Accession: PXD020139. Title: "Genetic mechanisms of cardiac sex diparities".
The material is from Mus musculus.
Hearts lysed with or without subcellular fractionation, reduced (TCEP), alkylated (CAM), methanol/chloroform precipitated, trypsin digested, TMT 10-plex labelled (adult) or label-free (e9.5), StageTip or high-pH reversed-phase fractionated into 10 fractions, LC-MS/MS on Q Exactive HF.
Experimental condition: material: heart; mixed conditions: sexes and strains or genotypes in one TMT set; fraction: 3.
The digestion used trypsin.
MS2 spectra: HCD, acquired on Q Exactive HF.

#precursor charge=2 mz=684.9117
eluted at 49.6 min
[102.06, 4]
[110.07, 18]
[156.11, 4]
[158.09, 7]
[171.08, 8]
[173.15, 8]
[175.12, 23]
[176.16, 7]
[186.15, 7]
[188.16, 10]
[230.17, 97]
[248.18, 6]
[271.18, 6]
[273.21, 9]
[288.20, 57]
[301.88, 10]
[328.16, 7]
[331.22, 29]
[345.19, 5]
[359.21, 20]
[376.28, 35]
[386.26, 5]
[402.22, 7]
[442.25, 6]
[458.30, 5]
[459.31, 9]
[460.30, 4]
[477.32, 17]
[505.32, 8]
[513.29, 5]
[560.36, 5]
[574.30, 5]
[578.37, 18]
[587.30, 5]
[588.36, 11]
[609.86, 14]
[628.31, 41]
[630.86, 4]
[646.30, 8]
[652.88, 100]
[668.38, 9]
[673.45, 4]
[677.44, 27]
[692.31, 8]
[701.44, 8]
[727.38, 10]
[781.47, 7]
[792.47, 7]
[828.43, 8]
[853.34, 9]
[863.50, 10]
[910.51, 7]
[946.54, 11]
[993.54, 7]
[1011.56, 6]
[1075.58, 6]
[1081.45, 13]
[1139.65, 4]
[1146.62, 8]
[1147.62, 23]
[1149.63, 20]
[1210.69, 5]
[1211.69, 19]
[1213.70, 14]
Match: TK[+229.1629]ELYEK[+229.1629] 65% or something unlisted 35%
Measured neutral mass: 1367.809 Da
Peaks accounted for: 230.17 whole tag; 376.28 y1; 588.36 b3; 459.31 b2; 668.38 y3; 701.44 b4; 505.32 y2; 993.54 b6; 781.47 y4; 910.51 y5; 560.36 a3; 102.06 imm. E; 673.45 a4